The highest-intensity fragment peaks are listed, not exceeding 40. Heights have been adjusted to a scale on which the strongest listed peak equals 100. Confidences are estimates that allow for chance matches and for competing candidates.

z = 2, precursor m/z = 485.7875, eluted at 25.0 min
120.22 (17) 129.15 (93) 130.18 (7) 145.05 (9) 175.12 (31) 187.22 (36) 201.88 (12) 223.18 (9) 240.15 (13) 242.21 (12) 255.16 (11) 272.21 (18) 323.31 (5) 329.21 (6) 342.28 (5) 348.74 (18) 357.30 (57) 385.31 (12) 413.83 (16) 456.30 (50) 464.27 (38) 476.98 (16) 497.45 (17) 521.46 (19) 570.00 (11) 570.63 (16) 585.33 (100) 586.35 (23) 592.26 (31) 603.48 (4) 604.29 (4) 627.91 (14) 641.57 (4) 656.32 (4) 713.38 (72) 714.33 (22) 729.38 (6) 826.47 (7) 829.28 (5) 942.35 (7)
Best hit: QITDKLPR
How sure: very likely, 90%
Alternative assignments: n/a
Modified residues: none; Elemental formula: C42H75N13O13; Mass error: -0.3 ppm; Bonds covered: 4 of 7; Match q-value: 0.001; From protein: cDNA sequence BC035044 (BC035044, E0CXF8); Location: 94-101; Protein's organism: Mus musculus; Precursor neutral mass: 969.560 Da; Order taken from the database: Q1-I2, T3-K5
Peak identities:
175.12  y1
242.21  b2
255.16  y2-17
272.21  y2
385.31  y3
476.98  parent-18^2
586.35  b5
729.38  y6

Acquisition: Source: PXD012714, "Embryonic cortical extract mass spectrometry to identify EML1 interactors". The sample comes from Mus musculus. The sample: strain: Swiss; material: embryonic cerebral cortex lysate; time: embryonic day 13.5; extract: Strep-Tactin pull-down, on-bead tryptic digest. Proteins were subjected to digestion with trypsin. MS/MS on Orbitrap Fusion, fragmentation by HCD. Fragment masses are of low resolution, good to about 0.5 m/z.